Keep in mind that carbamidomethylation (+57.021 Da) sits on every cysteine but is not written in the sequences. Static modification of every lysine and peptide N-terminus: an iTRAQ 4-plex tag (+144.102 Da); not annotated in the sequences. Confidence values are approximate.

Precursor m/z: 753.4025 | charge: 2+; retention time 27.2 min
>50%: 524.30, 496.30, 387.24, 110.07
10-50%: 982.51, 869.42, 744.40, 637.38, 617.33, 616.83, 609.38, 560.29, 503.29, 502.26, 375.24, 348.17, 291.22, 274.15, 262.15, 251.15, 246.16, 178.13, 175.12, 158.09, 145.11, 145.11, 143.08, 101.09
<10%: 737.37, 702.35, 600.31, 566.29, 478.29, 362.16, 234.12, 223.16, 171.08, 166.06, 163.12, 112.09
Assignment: ELHLDHNQISR (confidence 0.99)
PTMs: only the fixed ones
Chemical formula: C61[13C]3H104N21[15N]O20
Calculated monoisotopic mass: 1504.7868 Da
Mass error: +2.4 ppm
From protein: Fibromodulin (FMOD, Q06828)
Position in protein: 180-190
Species: Homo sapiens
Precursor neutral mass: 1504.790 Da
Ion assignments:
immonium H: 110.07
immonium R-NH3: 112.09
intact tag: 145.11
y1-NH3: 158.09
y1: 175.12
internal LH-CO: 223.16
a1: 246.16
internal LH: 251.15
y2: 262.15
b1: 274.15
y3: 375.24
b2: 387.24
a3: 496.30
b7^2+: 502.26
y4: 503.29
b3: 524.30
y9^2+: 560.29
b8^2+: 566.29
y5-NH3: 600.31
a4: 609.38
y10^2+: 616.83
y5: 617.33
b4: 637.38
y6-NH3: 737.37
parent-H2O^2+: 744.40
y7: 869.42
y8: 982.51

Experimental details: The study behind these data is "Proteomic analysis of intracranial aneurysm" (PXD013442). Biological source: Homo sapiens. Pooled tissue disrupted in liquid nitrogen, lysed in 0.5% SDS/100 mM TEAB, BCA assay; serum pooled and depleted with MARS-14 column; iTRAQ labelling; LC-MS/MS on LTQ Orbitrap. Sample conditions: material: brain vessel tissue; groups in itraq mix: control and three intracranial aneurysm subgroups (pooled). The proteins underwent trypsin digestion. Instrument: LTQ Orbitrap; fragmentation: HCD.